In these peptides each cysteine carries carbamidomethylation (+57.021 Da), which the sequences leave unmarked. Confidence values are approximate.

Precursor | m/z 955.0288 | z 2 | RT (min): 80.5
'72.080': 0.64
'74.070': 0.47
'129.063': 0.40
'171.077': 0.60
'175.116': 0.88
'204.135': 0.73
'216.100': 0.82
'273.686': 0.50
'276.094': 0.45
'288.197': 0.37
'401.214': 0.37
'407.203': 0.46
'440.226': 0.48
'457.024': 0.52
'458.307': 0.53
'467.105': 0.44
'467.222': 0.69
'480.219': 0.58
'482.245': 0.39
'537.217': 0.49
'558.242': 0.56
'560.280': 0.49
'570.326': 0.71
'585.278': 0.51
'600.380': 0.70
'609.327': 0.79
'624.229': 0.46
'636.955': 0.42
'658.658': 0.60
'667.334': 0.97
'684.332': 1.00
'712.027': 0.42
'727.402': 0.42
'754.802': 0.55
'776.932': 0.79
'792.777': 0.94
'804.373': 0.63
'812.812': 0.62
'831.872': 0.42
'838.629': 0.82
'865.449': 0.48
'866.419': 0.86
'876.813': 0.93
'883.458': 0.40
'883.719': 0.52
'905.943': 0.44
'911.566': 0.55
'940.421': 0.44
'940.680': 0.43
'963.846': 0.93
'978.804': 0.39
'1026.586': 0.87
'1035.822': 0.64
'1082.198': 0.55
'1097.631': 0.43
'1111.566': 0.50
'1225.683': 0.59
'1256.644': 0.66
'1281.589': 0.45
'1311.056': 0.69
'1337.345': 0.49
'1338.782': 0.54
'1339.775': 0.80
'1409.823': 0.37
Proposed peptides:
* NTVNAALQADPTLAAGLIR	99%
Elemental formula: C82H141N25O27 | Monoisotopic mass: 1908.0429 Da | Backbone bonds with an ion: 11 of 18 | Protein match: Peroxidase (L484_013081, W9RCB0) | Observed mass: 1908.043 Da
What each peak is: 667.334: b(7)-NH3, 175.116: y(1), 1026.586: y(10), 216.100: b(2), 1339.775: y(13) isotope, 600.380: y(6), 72.080: imm. V, 1225.683: y(12), 911.566: y(9), 1338.782: y(13), 458.307: y(4), 865.449: b(9)-H2O, 1097.631: y(11), 883.458: b(9), 482.245: b(5)-H2O, 1409.823: y(14), 288.197: y(2)

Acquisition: The origin of the sample is Morus alba. The sample: material: suspension culture cells; extract: total protein, phenol extraction, tryptic digest. The protein sample was treated with trypsin for digestion. Fragmentation was carried out by CID, with 6550 iFunnel Q-TOF LC/MS as the instrument.